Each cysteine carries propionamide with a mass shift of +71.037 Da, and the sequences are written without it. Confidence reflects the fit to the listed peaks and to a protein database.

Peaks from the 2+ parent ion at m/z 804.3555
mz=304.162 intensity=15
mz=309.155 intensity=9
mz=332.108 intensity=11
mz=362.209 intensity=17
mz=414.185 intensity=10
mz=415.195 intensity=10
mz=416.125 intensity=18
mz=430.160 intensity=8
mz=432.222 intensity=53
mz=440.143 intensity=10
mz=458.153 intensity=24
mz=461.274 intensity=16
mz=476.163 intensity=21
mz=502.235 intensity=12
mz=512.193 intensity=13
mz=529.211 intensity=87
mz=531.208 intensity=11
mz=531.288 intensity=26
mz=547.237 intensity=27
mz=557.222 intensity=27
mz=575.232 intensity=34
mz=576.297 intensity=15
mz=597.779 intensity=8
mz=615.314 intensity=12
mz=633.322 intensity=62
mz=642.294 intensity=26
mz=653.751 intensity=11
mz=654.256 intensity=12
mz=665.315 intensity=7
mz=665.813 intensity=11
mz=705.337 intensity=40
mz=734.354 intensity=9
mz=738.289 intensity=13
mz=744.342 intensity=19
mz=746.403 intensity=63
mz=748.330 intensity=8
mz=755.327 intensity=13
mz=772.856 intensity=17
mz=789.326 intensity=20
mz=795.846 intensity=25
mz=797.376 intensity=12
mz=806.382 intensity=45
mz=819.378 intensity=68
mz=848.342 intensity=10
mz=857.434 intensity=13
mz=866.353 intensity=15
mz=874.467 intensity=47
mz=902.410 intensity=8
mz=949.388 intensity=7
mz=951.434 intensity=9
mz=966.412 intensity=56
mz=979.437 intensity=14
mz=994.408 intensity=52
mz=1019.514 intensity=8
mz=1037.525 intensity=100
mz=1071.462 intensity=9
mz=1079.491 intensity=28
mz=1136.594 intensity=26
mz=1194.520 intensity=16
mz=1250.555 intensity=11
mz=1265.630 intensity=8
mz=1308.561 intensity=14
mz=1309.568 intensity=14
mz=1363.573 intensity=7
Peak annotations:
304.162  y2 +ER
432.222  y3 +Q
531.288  y4 +V
705.337  y5 +C
819.378  y6 +N
789.326  b6
415.195  y3-NH3
795.846  prec-NH3++
Likeliest peptide: (fo)-LCNDLMNCVQER, unlikely
Observed mass: 1606.696 Da

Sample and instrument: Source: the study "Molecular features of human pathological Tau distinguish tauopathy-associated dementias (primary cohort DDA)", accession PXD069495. The biological source of the sample is Homo sapiens. Sample details: material: cerebral cortex; clinical group: chronic traumatic encephalopathy; extract: sarkosyl-insoluble fraction. Enzymatic digestion was performed using trypsin. Instrument of acquisition: timsTOF Pro.